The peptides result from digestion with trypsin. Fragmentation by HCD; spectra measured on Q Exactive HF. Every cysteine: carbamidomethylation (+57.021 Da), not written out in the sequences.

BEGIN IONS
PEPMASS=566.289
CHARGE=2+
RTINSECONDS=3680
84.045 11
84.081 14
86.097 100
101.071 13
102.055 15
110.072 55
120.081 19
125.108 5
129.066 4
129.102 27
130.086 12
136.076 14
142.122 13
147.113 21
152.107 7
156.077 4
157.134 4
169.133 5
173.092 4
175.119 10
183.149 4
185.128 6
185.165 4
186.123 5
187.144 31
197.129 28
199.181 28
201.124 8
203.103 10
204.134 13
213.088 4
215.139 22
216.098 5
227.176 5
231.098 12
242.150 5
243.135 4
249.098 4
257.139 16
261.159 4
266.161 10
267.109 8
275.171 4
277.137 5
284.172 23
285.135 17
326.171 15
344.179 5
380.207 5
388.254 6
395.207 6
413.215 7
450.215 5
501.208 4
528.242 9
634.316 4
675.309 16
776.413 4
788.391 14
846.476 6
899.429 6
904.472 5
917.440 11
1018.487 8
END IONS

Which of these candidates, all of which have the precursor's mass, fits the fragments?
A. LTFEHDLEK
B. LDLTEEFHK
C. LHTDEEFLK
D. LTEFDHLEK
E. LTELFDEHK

Choose E, LTELFDEHK.

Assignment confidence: 99%
Assignments: 86.097: Imm-L/I, 110.072: Imm-H, 187.144: a2+, 197.129: b2-H2O+, 129.102: y1-H2O+, 284.172: y2+, 215.139: b2+, 147.113: y1+, 120.081: Imm-F, 675.309: y5+, 326.171: b3-H2O+, 102.055: Imm-E, 788.391: y6+, 84.081: Imm-K-NH3, 130.086: y1-NH3+, 231.098: int TE, 84.045: Imm-E-H2O, 917.440: y7+, 266.161: y2-H2O+, 203.103: int TE-CO, 528.242: y4+, 1018.487: y8+, 267.109: int EH, 413.215: y3+, 395.207: y3-H2O+, 899.429: y7-H2O+, 344.179: b3+, 450.215: y7-H2O++, 243.135: int EL, 213.088: int TE-H2O, 261.159: int LF, 249.098: int EH-H2O